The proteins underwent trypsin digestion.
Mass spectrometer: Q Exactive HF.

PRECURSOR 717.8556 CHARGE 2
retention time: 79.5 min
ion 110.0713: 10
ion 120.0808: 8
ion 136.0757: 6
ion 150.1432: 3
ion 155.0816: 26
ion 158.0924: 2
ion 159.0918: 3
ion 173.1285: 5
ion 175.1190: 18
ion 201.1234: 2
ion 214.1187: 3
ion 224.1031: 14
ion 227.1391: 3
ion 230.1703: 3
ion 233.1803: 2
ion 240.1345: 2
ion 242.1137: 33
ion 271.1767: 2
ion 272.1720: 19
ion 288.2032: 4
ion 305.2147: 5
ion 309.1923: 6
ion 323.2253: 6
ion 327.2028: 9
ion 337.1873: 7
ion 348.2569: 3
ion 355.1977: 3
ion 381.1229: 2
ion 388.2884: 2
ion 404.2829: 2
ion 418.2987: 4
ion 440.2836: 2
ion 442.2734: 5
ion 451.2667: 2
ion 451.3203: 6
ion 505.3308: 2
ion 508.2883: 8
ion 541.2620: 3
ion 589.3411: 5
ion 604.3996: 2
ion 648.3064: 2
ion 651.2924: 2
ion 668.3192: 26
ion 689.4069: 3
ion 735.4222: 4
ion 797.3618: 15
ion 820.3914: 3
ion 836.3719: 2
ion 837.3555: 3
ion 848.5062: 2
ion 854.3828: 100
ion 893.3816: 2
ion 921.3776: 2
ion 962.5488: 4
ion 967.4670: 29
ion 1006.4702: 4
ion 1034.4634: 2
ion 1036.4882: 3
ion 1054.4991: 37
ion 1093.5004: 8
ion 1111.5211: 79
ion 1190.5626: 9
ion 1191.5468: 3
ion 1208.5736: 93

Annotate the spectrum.
175.1190 y1 +R, 288.2032 y2 +I, 451.2667 y3 +Y, 508.2883 y4 +G, 668.3192 y5 +C[+57.0215], 797.3618 y6 +E, 854.3828 y7 +G, 967.4670 y8 +L, 1054.4991 y9 +S, 1111.5211 y10 +G, 1208.5736 y11 +P, 227.1391 b2 +[+42.0106]-AI, 158.0924 y1-NH3, 271.1767 y2-NH3, 651.2924 y5-NH3, 836.3719 y7-H2O, 837.3555 y7-NH3, 1036.4882 y9-H2O, 1093.5004 y10-H2O, 1190.5626 y11-H2O, 1191.5468 y11-NH3, 155.0816 internal PG, 173.1285 internal SL-CO, 201.1234 internal SL, 224.1031 internal PGS-H2O, 242.1137 internal PGS, 355.1977 internal IPGS, 381.1229 internal C[+57.0215]GY, 541.2620 internal PGSLGE, 136.0757 Y immonium

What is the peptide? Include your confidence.
1. [+42.0106]-AIPGSLGEC[+57.0215]GYIR, secure, 99%

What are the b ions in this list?
b2.

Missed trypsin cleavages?
No site was missed.